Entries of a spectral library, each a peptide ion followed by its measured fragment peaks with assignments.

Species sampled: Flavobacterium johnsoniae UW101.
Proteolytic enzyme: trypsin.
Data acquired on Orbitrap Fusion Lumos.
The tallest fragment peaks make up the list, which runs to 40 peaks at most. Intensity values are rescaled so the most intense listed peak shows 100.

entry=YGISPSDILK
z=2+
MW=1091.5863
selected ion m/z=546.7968
|Ion m/z|INTENSITY|Ion|
|:---|:---|:---|
|112.086|30||
|114.102|15||
|120.080|24||
|129.101|29|y1-18|
|130.085|13|y1-17|
|136.075|100|imm Y|
|147.112|16|y1|
|157.107|24||
|158.092|19||
|175.118|84||
|221.091|18|b2|
|226.154|14||
|228.169|14||
|253.165|24||
|254.149|18||
|276.133|25||
|278.112|60||
|288.202|15||
|298.066|36||
|300.118|16|int(PSD)|
|306.191|24||
|320.091|18||
|323.218|15||
|330.181|16||
|367.208|36||
|368.192|26||
|373.186|37||
|391.197|20||
|503.309|13||
|504.220|15||
|513.244|16||
|519.302|65||
|529.284|14||
|530.271|77||
|566.311|23||
|567.313|25||
|672.392|43|y6|
|680.398|14||
|759.422|67|y7|
|929.529|28|y9|
$$$$
Conf.: 99%

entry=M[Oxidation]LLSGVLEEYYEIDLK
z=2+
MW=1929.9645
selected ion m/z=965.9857
|Ion m/z|INTENSITY|Ion|
|:---|:---|:---|
|169.133|34||
|197.128|25|b2-64|
|201.122|7|int(LS)|
|233.131|100|a2|
|243.133|15|int(LE)|
|259.091|7|int(EE)|
|260.195|20|y2|
|261.125|62|b2|
|282.180|15||
|292.201|8||
|293.112|13|int(EY)|
|310.212|40|b3-64|
|327.132|7|int(YY)|
|356.198|8|b3-18|
|372.174|13|int(LEE)|
|372.813|6||
|374.209|66|b3|
|375.221|17|y3|
|397.243|9|b4-64|
|422.154|10|int(EEY)|
|456.170|11|int(EYY)|
|476.040|7||
|486.254|7||
|488.306|18|y4|
|521.222|10|int(YEID)|
|535.240|8|int(LEEY)|
|585.215|8|int(EEYY)|
|617.346|12|y5|
|634.147|7||
|676.423|7||
|684.279|6||
|780.411|12|y6|
|795.521|6||
|943.471|13|y7|
|998.285|7||
|1072.513|8|y8|
|1073.512|9|y8 isotope|
|1314.638|12||
|1458.210|7||
|1557.751|12|y13|
$$$$
Conf.: 99%